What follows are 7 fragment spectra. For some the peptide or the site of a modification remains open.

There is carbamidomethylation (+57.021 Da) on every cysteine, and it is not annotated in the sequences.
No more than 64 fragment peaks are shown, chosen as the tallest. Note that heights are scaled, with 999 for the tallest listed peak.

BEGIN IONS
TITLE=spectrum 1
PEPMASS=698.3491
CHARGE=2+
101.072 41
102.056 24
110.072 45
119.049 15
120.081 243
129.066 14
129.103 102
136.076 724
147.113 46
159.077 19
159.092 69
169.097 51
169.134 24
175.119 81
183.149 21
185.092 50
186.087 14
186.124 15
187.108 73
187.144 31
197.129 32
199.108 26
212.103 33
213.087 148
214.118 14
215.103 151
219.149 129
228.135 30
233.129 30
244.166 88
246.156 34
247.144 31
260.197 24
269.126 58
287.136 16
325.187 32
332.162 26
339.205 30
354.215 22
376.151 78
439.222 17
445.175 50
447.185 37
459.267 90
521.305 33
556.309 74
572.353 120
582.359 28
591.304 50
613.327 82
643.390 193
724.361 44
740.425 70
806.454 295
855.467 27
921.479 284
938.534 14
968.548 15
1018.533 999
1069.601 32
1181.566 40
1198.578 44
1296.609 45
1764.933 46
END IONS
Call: VDYPDYALNVAR
Estimated confidence: 99%
Neutral mass: 1394.684 Da
Assignments: y1 (175.119), y2 (246.156), y4 (459.267), y5 (572.353), y6 (643.390), y7 (806.454), y8 (921.479), y9 (1018.533), y10++ (591.304), b2 (215.103), a2 (187.108), int PD-CO (185.092), int NV-CO (186.124), int PD (213.087), int NV (214.118), int LN (228.135), int DYP (376.151), int PDYA (447.185), immonium Y (136.076)

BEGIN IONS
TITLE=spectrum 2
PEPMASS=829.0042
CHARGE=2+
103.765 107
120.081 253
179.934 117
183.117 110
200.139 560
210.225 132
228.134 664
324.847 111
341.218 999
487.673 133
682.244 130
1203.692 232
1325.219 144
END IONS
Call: NLLLPYAEVIAVLTK
Estimated confidence: 60%
Neutral mass: 1655.994 Da
Assignments: y11 (1203.692), b2 (228.134), b3 (341.218), a2 (200.139)

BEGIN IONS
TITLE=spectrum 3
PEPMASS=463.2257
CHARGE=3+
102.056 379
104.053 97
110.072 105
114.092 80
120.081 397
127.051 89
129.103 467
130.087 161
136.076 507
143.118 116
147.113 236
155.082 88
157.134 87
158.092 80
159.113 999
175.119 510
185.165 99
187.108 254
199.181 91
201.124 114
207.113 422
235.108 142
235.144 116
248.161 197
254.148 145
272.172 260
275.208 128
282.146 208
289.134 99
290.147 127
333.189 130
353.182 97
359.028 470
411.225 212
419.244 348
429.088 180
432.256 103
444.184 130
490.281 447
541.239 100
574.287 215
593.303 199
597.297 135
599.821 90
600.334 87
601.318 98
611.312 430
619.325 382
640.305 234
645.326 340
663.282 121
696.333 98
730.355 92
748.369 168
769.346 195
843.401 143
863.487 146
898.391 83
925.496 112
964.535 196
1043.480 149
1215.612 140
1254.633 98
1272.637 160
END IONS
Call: DGDRPVEEALMR
Estimated confidence: 99%
Neutral mass: 1386.655 Da
Assignments: y1 (175.119), y3 (419.244), y4 (490.281), y5 (619.325), y6 (748.369), y10 (1215.612), y11 (1272.637), b4 (444.184), b5 (541.239), b6 (640.305), b7 (769.346), b8 (898.391), y1-NH3 (158.092), y2-NH3 (289.134), y5-H2O (601.318), y6-H2O (730.355), y11-H2O (1254.633), immonium E (102.056), immonium M (104.053)

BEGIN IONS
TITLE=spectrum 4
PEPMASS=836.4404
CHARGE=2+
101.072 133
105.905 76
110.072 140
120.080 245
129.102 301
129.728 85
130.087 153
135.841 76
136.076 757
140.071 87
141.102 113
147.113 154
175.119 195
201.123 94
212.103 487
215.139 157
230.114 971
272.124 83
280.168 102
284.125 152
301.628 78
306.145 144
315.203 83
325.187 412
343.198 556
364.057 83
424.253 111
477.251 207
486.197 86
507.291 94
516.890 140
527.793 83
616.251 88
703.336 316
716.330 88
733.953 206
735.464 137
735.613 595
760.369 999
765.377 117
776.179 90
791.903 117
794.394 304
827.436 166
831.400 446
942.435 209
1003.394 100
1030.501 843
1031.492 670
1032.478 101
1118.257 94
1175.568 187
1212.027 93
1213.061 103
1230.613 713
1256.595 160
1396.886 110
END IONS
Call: QTLVSIAQAGPEMQAK
Estimated confidence: 99%
Neutral mass: 1670.866 Da
Assignments: y1 (147.113), y4 (477.251), y6 (703.336), y7 (760.369), y8 (831.400), y10 (1030.501), y12 (1230.613), b2 (230.114), b3 (343.198), y1-H2O (129.102), y1-NH3 (130.087), y2-NH3 (201.123), y9-NH3 (942.435), b2-H2O (212.103), b3-H2O (325.187), b4-H2O (424.253), a1 (101.072), a3 (315.203), prec-H2O++ (827.436), int TL (215.139), int GPE (284.125)

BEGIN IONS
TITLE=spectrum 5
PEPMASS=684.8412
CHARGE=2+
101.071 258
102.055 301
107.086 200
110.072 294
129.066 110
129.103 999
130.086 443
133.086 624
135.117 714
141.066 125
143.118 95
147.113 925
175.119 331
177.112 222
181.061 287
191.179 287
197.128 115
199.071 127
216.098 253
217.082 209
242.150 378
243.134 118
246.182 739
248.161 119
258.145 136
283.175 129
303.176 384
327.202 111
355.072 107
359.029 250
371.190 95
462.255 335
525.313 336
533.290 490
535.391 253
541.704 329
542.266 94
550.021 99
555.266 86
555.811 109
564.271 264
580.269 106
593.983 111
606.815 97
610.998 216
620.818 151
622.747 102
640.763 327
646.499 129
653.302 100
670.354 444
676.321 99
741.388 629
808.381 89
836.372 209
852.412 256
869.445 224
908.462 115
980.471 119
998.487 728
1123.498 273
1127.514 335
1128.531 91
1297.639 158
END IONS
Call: AGLEEQAHASEVK
Estimated confidence: 99%
Neutral mass: 1367.668 Da
Assignments: y1 (147.113), y2 (246.182), y4 (462.255), y5 (533.290), y6 (670.354), y7 (741.388), y8 (869.445), y9 (998.487), y10 (1127.514), y10++ (564.271), y11++ (620.818), y12 (1297.639), b2 (129.066), b3 (242.150), b4 (371.190), b11 (1123.498), y1-H2O (129.103), y1-NH3 (130.086), y8-NH3 (852.412), y9-H2O (980.471), y10-H2O++ (555.266), a2 (101.071), prec-NH3++ (676.321), int SE-H2O (199.071), int SE (217.082), int LE (243.134), immonium E (102.055), immonium H (110.072)

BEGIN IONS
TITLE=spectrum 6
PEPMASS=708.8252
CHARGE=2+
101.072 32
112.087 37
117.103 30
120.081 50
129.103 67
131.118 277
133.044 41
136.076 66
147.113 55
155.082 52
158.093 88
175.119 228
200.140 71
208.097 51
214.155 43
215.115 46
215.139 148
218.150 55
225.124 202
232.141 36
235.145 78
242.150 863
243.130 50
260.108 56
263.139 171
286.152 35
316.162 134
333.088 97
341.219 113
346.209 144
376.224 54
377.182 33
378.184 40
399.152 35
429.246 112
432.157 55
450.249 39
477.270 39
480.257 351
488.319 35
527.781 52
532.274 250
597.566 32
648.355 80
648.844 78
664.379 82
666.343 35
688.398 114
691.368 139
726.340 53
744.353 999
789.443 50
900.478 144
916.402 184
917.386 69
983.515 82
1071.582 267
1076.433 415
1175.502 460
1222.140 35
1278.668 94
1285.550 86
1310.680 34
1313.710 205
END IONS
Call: LQVCGDPDGEGAAK
Estimated confidence: 99%
Neutral mass: 1415.636 Da
Assignments: y1 (147.113), y2 (218.150), y4 (346.209), y6 (532.274), y8 (744.353), y10 (916.402), y11 (1076.433), y12 (1175.502), b2 (242.150), b3 (341.219), y1-H2O (129.103), y2-H2O (200.140), y8-H2O (726.340), y13-H2O (1285.550), b2-NH3 (225.124), a2 (214.155), int VC (260.108), int CGD (333.088), int PDGE (399.152), int VCGD (432.157), immonium Q (101.072), immonium C(cam) (133.044)

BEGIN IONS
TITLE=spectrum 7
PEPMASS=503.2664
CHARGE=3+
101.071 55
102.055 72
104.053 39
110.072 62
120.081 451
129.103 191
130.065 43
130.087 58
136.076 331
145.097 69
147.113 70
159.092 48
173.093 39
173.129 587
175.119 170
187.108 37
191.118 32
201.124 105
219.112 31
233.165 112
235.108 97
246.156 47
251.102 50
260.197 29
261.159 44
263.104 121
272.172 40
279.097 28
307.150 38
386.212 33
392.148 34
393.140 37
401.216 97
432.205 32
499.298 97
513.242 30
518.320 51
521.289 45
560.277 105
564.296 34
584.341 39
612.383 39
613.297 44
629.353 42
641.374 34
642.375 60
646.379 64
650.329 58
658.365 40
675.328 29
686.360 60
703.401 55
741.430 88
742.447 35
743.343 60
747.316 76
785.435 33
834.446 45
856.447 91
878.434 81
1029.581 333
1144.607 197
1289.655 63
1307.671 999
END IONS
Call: SIYDNLVSTRPSR
Estimated confidence: 90%
Neutral mass: 1506.777 Da
Assignments: y1 (175.119), y9 (1029.581), y10 (1144.607), y11 (1307.671), b2 (201.124), y6-NH3 (686.360), y10-NH3++ (564.296), y11-H2O (1289.655), a2 (173.129), int VS (187.108), int YD-CO (251.102), int YD (279.097), int YDN (393.140), immonium Y (136.076)

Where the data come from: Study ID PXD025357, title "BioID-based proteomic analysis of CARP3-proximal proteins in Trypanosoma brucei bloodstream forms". Organism of origin: Trypanosoma brucei. The sample was digested using trypsin. Instrument of acquisition: Q Exactive. The peak lists were processed by MaxQuant, which moves fragments of known charge to their 1+ m/z.